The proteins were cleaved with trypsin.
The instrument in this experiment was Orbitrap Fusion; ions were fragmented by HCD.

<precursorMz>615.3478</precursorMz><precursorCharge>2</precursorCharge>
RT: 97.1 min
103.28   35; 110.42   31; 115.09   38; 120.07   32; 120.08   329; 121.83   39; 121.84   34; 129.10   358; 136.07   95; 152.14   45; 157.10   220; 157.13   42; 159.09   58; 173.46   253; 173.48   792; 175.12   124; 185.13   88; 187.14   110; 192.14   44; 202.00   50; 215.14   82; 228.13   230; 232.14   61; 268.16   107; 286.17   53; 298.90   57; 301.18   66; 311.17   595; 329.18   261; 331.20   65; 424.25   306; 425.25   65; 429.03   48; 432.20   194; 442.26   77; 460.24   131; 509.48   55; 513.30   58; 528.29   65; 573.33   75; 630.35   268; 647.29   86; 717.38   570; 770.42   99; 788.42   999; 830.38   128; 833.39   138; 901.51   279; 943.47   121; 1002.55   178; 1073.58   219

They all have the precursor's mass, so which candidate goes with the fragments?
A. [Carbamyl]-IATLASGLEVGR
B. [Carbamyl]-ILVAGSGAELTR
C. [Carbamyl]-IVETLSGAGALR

A fits best. The matched b and y ions number 16 for A, 3 for B and 3 for C.

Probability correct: 0.85
Interpreted peaks:
  129.10 a1
  157.10 b1
  157.13 internal-LA-CO
  175.12 y1
  185.13 internal-LA
  187.14 internal-TL-CO
  215.14 internal-TL
  228.13 b2
  232.14 y2
  268.16 internal-ATL-H2O
  286.17 internal-ATL
  301.18 a3
  311.17 b3-H2O
  329.18 b3
  331.20 y3
  424.25 b4-H2O
  442.26 b4
  460.24 y4
  513.30 b5
  528.29 y11-H2O²⁺
  573.33 y5
  630.35 y6
  717.38 y7
  788.42 y8
  901.51 y9
  1002.55 y10
  1073.58 y11